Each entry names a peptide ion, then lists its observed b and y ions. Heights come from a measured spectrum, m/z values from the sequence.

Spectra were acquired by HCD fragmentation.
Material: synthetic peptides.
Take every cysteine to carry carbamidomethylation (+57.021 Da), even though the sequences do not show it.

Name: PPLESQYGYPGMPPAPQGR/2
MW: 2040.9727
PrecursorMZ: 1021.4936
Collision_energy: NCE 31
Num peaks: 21
175.12 12 y1
232.14 3 y2
308.20 16 b3
437.24 35 b4
457.25 21 y4
524.27 9 b5
625.34 11 y6
652.33 11 b6
722.39 100 y7
815.39 10 b7
853.43 4 y8
872.41 3 b8
910.46 9 y9
972.97 4 y18^2+
1007.51 92 y10
1035.48 20 b9
1170.57 5 y11
1227.59 26 y12
1320.59 16 b12
1390.66 13 y13
1518.72 3 y14

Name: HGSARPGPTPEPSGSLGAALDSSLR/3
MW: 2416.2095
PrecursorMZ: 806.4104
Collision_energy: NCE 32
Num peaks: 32
175.12 21 y1
195.09 36 b2
282.12 8 b3
431.22 18 b9^2+
462.27 54 y4
509.26 12 b5
544.27 79 b11^2+
577.29 14 y5
592.79 10 b12^2+
636.31 6 b13^2+
663.33 7 b7
664.82 8 b14^2+
665.85 42 y14^2+
690.38 30 y6
708.34 33 b15^2+
761.42 34 y7
764.88 17 b16^2+
793.39 20 b17^2+
828.91 10 b18^2+
832.45 22 y8
861.43 18 b9
889.47 100 y9
1002.56 25 y10
1087.53 57 b11
1089.59 16 y11
1112.07 27 y23^2+
1140.58 91 y24^2+
1146.61 21 y12
1233.64 25 y13
1330.70 64 y14
1459.74 7 y15
1556.79 7 y16

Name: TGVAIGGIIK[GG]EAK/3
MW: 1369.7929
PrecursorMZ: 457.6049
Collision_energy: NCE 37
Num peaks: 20
147.11 19 y1
159.08 39 b2
218.15 25 y2
258.14 40 b3
329.18 61 b4
347.19 26 y3
351.71 6 y5^2+
408.25 4 y6^2+
436.76 2 y7^2+
442.27 7 b5
499.29 2 b6
556.31 16 b7
589.33 100 y4
669.39 5 b8
702.41 65 y5
815.50 16 y6
872.52 25 y7
929.54 68 y8
1042.63 6 y9
1113.66 2 y10

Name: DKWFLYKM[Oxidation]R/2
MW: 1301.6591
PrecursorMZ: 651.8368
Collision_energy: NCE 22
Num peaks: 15
175.12 12 y1
244.13 40 b2
322.15 10 y2
430.21 28 b3
450.25 13 y3
530.28 82 y7^2+
577.28 18 b4
594.32 100 y8^2+
613.31 36 y4
690.36 16 b5
726.40 37 y5
853.42 7 b6
873.47 63 y6
981.52 7 b7
1059.54 36 y7

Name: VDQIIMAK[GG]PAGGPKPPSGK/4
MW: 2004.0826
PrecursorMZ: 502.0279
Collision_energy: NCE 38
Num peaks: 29
147.11 11 y1
204.13 7 y2
215.10 12 b2
243.14 10 y5^2+
291.17 4 y3
343.16 31 b3
355.71 2 y7^2+
384.22 2 y8^2+
388.22 10 y4
412.23 4 y12^3+
412.73 8 y9^2+
448.25 10 y10^2+
456.25 12 b4
479.59 2 y14^3+
485.27 77 y5
496.78 54 y11^2+
517.29 2 y15^3+
569.33 3 b5
613.37 2 y6
617.85 18 y12^2+
653.37 7 y13^2+
710.42 9 y7
718.89 10 y14^2+
767.44 8 y8
771.41 3 b7
775.43 5 y15^2+
824.46 23 y9
895.50 17 y10
992.55 100 y11

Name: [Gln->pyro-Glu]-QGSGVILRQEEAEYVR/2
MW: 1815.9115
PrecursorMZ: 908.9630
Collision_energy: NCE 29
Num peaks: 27
175.12 100 y1
274.19 11 y2
313.11 17 b4
412.18 83 b5
437.25 76 y3
525.27 36 b6
526.28 5 b10^2+
566.29 9 y4
590.29 7 y9^2+
590.80 16 b11^2+
626.32 12 b12^2+
637.33 67 y5
646.83 5 y10^2+
690.84 7 b13^2+
766.37 37 y6
781.42 10 y13^2+
794.45 15 b8
824.94 5 y14^2+
895.42 20 y7
922.51 7 b9
1023.47 42 y8
1051.55 37 b10
1180.60 47 b11
1251.63 13 b12
1380.68 81 b13
1543.74 24 b14
1642.81 32 b15

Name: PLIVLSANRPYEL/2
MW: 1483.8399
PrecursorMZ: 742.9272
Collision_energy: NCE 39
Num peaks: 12
211.14 100 b2
324.23 33 b3
423.30 6 b4
521.26 6 y4
677.36 1 y5
791.40 2 y6
862.44 4 y7
949.47 17 y8
1062.56 16 y9
1161.63 16 y10
1274.71 9 y11
1387.79 2 y12

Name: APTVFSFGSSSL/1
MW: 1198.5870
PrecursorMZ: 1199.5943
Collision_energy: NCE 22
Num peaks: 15
369.21 10 b4
450.22 8 y5
516.28 52 b5
597.29 36 y6
603.31 62 b6
684.32 91 y7
750.38 89 b7
807.40 59 b8
831.39 96 y8
894.44 80 b9
930.46 29 y9
981.47 92 b10
1031.50 13 y10
1068.50 100 b11
1128.56 14 y11

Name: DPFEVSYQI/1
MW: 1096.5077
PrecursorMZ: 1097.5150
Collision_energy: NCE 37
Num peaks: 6
213.09 70 b2
260.16 6 y2
360.16 100 b3
489.20 88 b4
588.27 9 b5
675.30 5 b6

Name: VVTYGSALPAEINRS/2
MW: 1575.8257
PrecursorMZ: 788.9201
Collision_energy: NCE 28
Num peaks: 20
199.14 15 b2
300.19 12 b3
376.19 5 y3
393.71 2 y7^2+
489.28 5 y4
520.28 2 b5
607.31 1 b6
618.32 2 y5
639.33 1 y12^2+
678.35 5 b7
689.36 2 y6
689.85 2 y13^2+
786.41 100 y7
791.43 4 b8
899.49 22 y8
970.53 13 y9
1057.56 12 y10
1114.59 28 y11
1277.65 10 y12
1378.70 10 y13

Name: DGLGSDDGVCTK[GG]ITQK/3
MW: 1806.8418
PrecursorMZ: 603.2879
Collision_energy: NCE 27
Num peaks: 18
147.11 13 y1
173.06 7 b2
275.17 5 y2
286.14 15 b3
343.16 5 b4
376.22 17 y3
489.30 7 y4
496.76 5 y7^2+
574.81 10 y9^2+
632.32 7 y10^2+
689.84 7 y11^2+
731.44 9 y5
733.35 17 y12^2+
761.86 100 y13^2+
818.40 6 y14^2+
832.49 18 y6
992.52 40 y7
1148.61 7 y9